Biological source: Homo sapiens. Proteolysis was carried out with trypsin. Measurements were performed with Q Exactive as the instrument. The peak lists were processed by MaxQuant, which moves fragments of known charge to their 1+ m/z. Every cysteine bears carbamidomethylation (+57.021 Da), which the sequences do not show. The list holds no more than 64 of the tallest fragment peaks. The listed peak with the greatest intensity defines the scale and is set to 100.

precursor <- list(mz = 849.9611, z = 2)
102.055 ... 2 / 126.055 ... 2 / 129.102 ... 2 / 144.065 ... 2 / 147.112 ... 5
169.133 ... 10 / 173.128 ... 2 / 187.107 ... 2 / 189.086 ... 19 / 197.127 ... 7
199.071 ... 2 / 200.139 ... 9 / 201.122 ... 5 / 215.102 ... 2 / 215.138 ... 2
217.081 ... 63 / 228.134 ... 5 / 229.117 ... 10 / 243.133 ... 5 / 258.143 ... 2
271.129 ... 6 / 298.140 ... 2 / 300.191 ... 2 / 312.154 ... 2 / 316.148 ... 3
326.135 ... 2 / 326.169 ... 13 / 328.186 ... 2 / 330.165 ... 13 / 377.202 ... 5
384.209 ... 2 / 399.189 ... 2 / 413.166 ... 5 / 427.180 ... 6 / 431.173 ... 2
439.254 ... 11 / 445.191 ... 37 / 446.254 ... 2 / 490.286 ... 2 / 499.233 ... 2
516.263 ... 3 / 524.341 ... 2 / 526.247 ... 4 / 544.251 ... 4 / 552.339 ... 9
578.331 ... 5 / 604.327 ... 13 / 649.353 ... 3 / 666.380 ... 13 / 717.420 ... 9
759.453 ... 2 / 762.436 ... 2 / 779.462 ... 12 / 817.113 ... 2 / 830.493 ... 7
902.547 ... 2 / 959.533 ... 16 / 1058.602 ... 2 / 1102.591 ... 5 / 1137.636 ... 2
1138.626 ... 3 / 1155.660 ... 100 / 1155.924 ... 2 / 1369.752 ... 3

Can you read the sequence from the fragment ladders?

For the precursor at m/z 849.9611 in charge state 2+, the neutral mass is 1697.908 Da.

We read the y series from the C-terminus, starting from water plus a proton (19.018):
y1 147.112: +128.094 = K
y3 377.202: +230.090 = a gap, perhaps E + T, or M + V
y4 490.286: +113.084 = L/I
y5 604.327: +114.041 = N
y6 717.420: +113.093 = L/I
y7 830.493: +113.073 = L/I
y8 959.533: +129.040 = E
y9 1058.602: +99.069 = V
y10 1155.660: +97.058 = P
y12 1369.752: +214.092 = a gap, perhaps D + V
What remains between the final y ion and the whole peptide (MH+)? 329.16 = unidentified residues

b ladder, read from the N-terminal end, beginning with a proton (1.007):
b2 217.081: +216.074 = a gap, perhaps D + T, or E + S
b3 330.165: +113.084 = L/I
b4 445.191: +115.026 = D
b5 544.251: +99.060 = V

Putting the steps together: (216.074 Da)LDVPVELLNL(230.090 Da)K. This is not a full sequence. L = Leu or Ile.

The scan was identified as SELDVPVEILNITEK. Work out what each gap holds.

Gap 216.074 -> SE (216.075)
Gap 230.090 -> TE (230.090)
Whole peptide: calculated 1697.909 Da, measured 1697.908.

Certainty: 99%
Annotated peaks: 102.055: Imm-E | 129.102: y1-H2O | 147.112: y1 | 169.133: int(VP-CO) | 187.107: int(DV-CO) | 189.086: a2 | 197.127: int(VP) | 199.071: b2-H2O | 200.139: int(LN-CO) | 201.122: int(LD-CO) | 215.102: int(DV) | 215.138: int(IT) | 217.081: b2 | 228.134: int(LN) | 229.117: int(LD) | 243.133: int(EL) | 258.143: y2-H2O | 312.154: b3-H2O | 326.169: int(PVE) | 328.186: int(LDV) | 330.165: b3 | 377.202: y3 | 427.180: b4-H2O | 439.254: int(PVEI) | 445.191: b4 | 490.286: y4 | 516.263: a5 | 526.247: b5-H2O | 544.251: b5 | 552.339: int(PVEIL) | 578.331: y10 2+ | 604.327: y5 | 666.380: int(PVEILN) | 717.420: y6 | 830.493: y7 | 959.533: y8 | 1058.602: y9 | 1137.636: y10-H2O | 1138.626: y10-NH3 | 1155.660: y10 | 1369.752: y12